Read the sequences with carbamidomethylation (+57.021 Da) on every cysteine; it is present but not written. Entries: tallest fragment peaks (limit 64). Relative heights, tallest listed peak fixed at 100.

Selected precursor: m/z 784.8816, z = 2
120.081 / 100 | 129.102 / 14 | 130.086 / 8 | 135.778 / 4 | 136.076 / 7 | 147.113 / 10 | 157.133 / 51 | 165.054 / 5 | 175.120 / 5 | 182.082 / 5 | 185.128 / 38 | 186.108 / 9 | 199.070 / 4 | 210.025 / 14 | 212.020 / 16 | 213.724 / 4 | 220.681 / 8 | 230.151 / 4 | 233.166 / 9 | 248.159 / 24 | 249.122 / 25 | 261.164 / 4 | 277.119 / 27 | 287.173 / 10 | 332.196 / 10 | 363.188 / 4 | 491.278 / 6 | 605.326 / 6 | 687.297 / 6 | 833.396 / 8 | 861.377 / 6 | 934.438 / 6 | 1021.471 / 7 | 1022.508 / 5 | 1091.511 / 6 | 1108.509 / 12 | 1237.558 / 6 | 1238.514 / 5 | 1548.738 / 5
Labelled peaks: 147.113: y1 +K, 248.159: y2 +T, 363.188: y3 +D, 491.278: y4 +K, 605.326: y5 +N, 833.396: y7 +NN, 934.438: y8 +T, 1021.471: y9 +S, 1108.509: y10 +S, 1237.558: y11 +E, 185.128: b2 +AL, 332.196: b3 +F, 129.102: y1-H2O, 130.086: y1-NH3, 230.151: y2-H2O, 1091.511: y10-NH3, 157.133: a2, 249.122: internal-FE-CO, 277.119: internal-FE, 120.081: F immonium
Top hit: ALFESSTNNNKDTK, probability 99%
Molecular formula: C65H105N19O26; Monoisotopic mass: 1567.7478 Da; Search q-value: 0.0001; Source protein: Unconventional myosin-VI (Myo6, Q64331); Protein positions: 619-632; Taxon: Mus musculus; Measured neutral mass: 1567.749 Da; Residues whose order the peaks leave open: A1-L2

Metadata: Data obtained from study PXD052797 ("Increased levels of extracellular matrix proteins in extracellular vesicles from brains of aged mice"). The analysed material came from Mus musculus. Conditions of this sample: strain: C57BL/6J; material: brain extracellular vesicles. Digestion of the proteins employed trypsin. Mass spectrometer used: Q Exactive HF.